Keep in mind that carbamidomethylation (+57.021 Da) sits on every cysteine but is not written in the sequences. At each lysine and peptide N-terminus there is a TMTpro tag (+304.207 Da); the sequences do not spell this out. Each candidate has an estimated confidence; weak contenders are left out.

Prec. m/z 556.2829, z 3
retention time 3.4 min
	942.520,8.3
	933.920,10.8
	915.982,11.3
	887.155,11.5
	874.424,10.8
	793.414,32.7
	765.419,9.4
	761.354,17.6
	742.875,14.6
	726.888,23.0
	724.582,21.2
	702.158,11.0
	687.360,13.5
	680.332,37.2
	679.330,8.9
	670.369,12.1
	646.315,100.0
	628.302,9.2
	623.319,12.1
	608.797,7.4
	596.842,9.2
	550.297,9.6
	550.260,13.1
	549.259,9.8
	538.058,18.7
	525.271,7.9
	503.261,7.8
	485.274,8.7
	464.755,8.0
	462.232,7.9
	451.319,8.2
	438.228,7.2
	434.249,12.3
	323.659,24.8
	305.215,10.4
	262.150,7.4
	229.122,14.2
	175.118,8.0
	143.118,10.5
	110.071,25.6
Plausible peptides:
- CTGGIIDPSTGER - almost certain
Calculated monoisotopic mass: 1665.8317 Da
Mass error: -2.9 ppm
Intensity explained: 47%
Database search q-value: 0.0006
Protein's organism: Homo sapiens
Neutral mass: 1665.827 Da
Assigned peaks: [(175.118, "y1+"), (462.232, "y4+"), (549.259, "y5+"), (646.315, "y6+"), (323.659, "y6++"), (761.354, "y7+"), (874.424, "y8+"), (623.319, "b3+"), (680.332, "b4+"), (793.414, "b5+"), (628.302, "y6-H2O+"), (765.419, "a5+"), (305.215, "whole tag")]

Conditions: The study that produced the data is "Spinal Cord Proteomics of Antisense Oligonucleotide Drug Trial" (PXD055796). The sample is from Homo sapiens. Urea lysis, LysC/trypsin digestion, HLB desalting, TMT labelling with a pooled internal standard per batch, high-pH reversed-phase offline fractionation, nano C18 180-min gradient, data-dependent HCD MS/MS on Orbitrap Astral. Recorded for this sample: run type: fraction series; material: spinal cord tissue; extract: high-pH reversed-phase peptide fraction; fraction: 56. Digestion was done with trypsin. Instrument: Orbitrap Astral (fragmentation by HCD).